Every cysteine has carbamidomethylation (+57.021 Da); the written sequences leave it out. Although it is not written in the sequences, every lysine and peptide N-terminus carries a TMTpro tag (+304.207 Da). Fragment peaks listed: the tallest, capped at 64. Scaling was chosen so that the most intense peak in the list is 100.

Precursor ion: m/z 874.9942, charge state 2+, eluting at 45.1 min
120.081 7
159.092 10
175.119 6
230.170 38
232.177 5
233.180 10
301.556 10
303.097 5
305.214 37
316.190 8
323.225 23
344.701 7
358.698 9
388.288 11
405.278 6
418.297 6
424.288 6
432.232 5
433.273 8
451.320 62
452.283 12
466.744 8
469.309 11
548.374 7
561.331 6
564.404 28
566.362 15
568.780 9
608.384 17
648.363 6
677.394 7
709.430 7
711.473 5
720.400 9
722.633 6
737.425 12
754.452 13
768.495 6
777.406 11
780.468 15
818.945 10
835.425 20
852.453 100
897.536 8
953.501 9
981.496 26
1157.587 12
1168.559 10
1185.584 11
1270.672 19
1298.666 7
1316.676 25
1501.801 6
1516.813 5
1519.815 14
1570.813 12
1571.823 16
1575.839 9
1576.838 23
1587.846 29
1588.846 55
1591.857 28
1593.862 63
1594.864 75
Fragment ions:
| m/z | ion |
|---|---|
| 120.081 | imm. F |
| 305.214 | cleaved tag |
| 424.288 | a(1)+ |
| 451.320 | y(1)+ |
| 452.283 | b(1)+ |
| 564.404 | y(2)+ |
| 608.384 | b(2)+ |
| 709.430 | a(3)+ |
| 711.473 | y(3)+ |
| 720.400 | b(3)-NH3+ |
| 737.425 | b(3)+ |
| 768.495 | y(4)+ |
| 835.425 | b(4)-NH3+ |
| 852.453 | b(4)+ |
| 897.536 | y(5)+ |
| 953.501 | a(5)+ |
| 981.496 | b(5)+ |
| 1157.587 | a(7)+ |
| 1168.559 | b(7)-NH3+ |
| 1185.584 | b(7)+ |
| 1270.672 | a(8)+ |
| 1298.666 | b(8)+ |
Best match: FREDEGFIK
Reliability: confident, 99%
Modified residues: only the fixed ones
Elemental formula: C68[13C]14H127N15[15N]4O22
Precursor mass error: -0.9 ppm
Cleavages seen: 8 of 8
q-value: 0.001

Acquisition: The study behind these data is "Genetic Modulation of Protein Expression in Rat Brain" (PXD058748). Sample: Rattus norvegicus. The sample: material: whole brain. Digest: trypsin. The instrument was Orbitrap Fusion, and the fragmentation method was HCD.